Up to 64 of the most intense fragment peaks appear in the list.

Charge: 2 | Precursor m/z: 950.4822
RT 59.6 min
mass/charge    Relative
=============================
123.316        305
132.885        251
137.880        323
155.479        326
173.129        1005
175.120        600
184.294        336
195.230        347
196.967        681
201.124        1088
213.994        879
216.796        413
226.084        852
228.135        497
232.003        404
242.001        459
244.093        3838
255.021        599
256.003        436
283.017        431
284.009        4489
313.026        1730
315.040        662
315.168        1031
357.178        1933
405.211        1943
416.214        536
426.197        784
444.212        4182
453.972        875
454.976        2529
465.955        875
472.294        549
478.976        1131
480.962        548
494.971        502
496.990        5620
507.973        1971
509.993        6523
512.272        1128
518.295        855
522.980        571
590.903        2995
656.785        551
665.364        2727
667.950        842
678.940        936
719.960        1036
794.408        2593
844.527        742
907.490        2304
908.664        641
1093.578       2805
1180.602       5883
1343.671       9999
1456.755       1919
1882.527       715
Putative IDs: {"SLNEIYSWIEFITER": "99%"}
PTMs: none
Chemical formula: C88H130N20O27
Theoretical neutral mass: 1898.9414 Da
Precursor error: +4.4 ppm
Observed mass: 1898.950 Da
Residues whose order the peaks leave open: S1-L2, T13-E14
Ions assigned:
mz,ion
175.120,y1
405.211,y3
518.295,y4
665.364,y5
794.408,y6
907.490,y7
1093.578,y8
1180.602,y9
1343.671,y10
1456.755,y11
201.124,b2
315.168,b3
444.212,b4
426.197,b4-H2O
173.129,a2
416.214,a4
226.084,int. NE-H2O
228.135,int. LN
244.093,int. NE
357.178,int. LNE

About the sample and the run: The sample derives from Homo sapiens. The technique used to fragment the peptides was HCD.